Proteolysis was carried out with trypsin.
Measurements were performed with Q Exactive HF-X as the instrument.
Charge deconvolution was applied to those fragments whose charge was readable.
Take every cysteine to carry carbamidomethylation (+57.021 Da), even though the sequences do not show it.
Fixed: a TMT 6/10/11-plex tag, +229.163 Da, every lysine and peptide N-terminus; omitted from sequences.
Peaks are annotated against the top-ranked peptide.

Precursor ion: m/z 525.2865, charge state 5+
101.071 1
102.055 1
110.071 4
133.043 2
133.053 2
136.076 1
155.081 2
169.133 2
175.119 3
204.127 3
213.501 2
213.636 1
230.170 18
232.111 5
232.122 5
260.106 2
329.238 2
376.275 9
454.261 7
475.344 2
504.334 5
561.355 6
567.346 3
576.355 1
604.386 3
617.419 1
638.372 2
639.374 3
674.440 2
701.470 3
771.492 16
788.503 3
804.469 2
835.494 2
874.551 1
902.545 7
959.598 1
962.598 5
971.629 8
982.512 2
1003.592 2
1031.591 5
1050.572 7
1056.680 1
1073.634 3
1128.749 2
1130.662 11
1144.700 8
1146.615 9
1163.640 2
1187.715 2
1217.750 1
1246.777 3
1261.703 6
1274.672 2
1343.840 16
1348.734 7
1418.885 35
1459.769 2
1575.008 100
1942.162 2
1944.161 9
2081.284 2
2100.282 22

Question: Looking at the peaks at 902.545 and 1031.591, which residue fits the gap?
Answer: Gap of 129.046 observed, consistent with residue mass 129.043 for glutamate (E).

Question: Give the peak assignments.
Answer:
175.119  y_1 +R
959.598  y_5
1073.634  y_6 +N
1130.662  y_7 +G
1261.703  y_8 +M
1348.734  y_9 +S
701.470  b_2 +NK
788.503  b_3 +S
902.545  b_4 +N
1031.591  b_5 +E
1146.615  b_6 +D
1274.672  b_7 +Q
1459.769  y_10-NH3
874.551  a_4
1003.592  a_5
101.071  imm(Q)
102.055  imm(E)
230.170  cleaved tag

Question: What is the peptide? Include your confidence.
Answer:
* NKSNEDQSMGNWQIKR (99%)

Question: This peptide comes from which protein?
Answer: Prelamin-A/C (LMNA, P02545), residues 456 to 471.

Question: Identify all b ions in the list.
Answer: b2, b3, b4, b5, b6 and b7.

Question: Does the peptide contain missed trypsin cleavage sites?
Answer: Count: 2. Location: after K2 and K15.